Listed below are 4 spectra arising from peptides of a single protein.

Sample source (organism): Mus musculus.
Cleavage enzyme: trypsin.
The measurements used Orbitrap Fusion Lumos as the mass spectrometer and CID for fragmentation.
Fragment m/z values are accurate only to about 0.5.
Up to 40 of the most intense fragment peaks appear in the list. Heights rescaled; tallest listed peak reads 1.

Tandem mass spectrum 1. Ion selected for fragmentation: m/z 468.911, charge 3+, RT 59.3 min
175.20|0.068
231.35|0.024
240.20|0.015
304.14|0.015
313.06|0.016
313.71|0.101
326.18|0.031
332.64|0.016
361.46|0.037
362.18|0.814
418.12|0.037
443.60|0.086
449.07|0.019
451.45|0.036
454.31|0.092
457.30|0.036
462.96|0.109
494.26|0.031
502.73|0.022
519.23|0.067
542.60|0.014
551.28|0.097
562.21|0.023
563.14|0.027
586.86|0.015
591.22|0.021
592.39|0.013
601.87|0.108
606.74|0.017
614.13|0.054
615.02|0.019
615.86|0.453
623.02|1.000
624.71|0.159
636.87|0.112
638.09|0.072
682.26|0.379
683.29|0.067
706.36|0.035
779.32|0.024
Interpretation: (tmtpro)-RFDYTNER, 99%
Fragment ions: 175.20: y1; 231.35: b1^2; 362.18: b3^2; 418.12: y3; 443.60: b4^2; 462.96: p-H2O^3; 494.26: b5^2; 519.23: y4; 551.28: b6^2; 615.86: b7^2; 682.26: y5; 683.29: y5 isotope; 706.36: b3-NH3; 779.32: y6-H2O

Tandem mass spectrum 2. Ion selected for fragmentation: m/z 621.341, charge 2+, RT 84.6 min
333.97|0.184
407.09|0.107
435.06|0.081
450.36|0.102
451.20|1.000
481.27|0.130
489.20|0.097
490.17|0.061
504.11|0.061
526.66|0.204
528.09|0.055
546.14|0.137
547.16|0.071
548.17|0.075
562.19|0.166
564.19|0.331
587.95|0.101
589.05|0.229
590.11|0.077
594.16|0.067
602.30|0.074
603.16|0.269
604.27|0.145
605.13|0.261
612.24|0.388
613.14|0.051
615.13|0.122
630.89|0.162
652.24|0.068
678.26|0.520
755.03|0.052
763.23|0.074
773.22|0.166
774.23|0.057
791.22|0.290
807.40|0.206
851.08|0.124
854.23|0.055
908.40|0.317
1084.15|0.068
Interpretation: M(ox)SVTEGGIK(tmtpro), 99%
Fragment ions: 333.97: b3; 407.09: a4; 435.06: b4; 451.20: y1; 504.11: y7^2; 546.14: b5-H2O; 548.17: y8^2; 564.19: y2 or b5; 603.16: b6-H2O; 612.24: p-H2O^2; 678.26: y4; 763.23: a8; 773.22: b8-H2O; 791.22: b8; 807.40: y5; 908.40: y6

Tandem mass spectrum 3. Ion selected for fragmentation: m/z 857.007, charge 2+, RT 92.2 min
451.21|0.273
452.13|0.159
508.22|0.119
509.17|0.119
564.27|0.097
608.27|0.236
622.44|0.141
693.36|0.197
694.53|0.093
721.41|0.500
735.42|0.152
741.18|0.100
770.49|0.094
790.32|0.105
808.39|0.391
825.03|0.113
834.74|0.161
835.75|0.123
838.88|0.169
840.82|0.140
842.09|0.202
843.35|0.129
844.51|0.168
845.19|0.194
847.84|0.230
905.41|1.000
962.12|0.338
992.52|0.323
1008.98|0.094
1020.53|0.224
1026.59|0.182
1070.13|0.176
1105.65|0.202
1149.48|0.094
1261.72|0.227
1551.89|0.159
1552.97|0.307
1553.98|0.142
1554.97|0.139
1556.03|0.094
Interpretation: (tmtpro)-FGVLSPDELK(tmtpro), 99%
Fragment ions: 451.21: y1; 509.17: b2; 564.27: y2; 608.27: b3; 622.44: y9-H2O^2; 693.36: y3; 694.53: y3 isotope; 721.41: b4; 790.32: b5-H2O or y4-H2O; 808.39: y4 or b5; 847.84: p-H2O^2; 905.41: y5; 992.52: y6; 1020.53: b7; 1105.65: y7; 1149.48: b8; 1261.72: y9

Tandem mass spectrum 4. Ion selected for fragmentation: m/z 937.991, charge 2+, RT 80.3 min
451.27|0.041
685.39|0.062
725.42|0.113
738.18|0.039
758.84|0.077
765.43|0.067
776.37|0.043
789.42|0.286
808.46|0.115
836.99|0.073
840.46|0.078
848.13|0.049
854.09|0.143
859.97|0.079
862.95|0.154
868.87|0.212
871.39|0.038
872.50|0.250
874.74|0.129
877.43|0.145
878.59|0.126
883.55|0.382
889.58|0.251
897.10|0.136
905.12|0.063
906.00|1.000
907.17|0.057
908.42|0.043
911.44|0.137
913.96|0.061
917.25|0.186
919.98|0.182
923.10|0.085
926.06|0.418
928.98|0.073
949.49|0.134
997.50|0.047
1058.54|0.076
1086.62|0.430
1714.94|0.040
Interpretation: (tmtpro)-FNQAIAHPGEM(ox)VGAL, 95%
Fragment ions: 685.39: b10^2; 758.84: b11^2; 765.43: b4; 789.42: y8; 808.46: b12^2; 836.99: b13^2; 872.50: b14^2; 908.42: y9-H2O; 926.06: y9; 928.98: p-H2O^2; 949.49: b6; 997.50: y10; 1058.54: a7; 1086.62: b7

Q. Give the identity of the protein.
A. DNA-directed RNA polymerase II subunit RPB1 (Polr2a, P08775).